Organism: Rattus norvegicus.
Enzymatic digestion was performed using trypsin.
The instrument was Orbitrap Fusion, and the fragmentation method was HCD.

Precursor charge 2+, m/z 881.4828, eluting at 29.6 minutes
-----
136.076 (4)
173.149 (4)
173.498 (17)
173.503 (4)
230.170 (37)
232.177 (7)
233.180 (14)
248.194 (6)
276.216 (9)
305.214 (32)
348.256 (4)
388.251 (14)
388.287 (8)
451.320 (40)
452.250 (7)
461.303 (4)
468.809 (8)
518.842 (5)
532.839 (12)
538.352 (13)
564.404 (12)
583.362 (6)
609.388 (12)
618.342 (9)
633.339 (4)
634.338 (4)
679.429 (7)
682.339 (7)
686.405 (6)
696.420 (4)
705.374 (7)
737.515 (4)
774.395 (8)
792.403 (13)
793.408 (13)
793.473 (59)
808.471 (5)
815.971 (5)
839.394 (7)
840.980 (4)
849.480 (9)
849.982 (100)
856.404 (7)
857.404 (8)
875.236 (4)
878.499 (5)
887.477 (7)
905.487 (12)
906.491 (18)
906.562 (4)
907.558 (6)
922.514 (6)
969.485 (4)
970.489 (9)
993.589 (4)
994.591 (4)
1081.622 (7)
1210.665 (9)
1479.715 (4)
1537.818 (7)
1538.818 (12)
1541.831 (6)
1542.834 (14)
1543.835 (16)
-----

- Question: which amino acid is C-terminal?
  K (lysine).

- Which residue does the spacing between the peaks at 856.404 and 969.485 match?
  A gap of 113.081 fits leucine or isoleucine (L/I), residue mass 113.084.

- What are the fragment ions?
  793.473 (y(5)) | 451.320 (y(1)) | 305.214 (cleaved tag) | 538.352 (y(2)) | 793.408 (b(5)-CH4SO 13C) | 792.403 (b(5)-CH4SO) | 905.487 (b(6)-CH4SO) | 609.388 (y(3)) | 618.342 (b(3)-CH4SO) | 849.480 (precursor-CH4SO++) | 705.374 (b(4)-CH4SO) | 452.250 (b(1)) | 856.404 (b(5)) | 682.339 (b(3)) | 969.485 (b(6)) | 994.591 (y(7) 13C) | 993.589 (y(7)) | 906.562 (y(6)) | 696.420 (y(4))

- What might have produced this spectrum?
  - [+304.2071]-M[+15.9949]TESSLPSASK[+304.2071] (99%)

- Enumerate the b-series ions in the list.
  b1, b3, b5 and b6.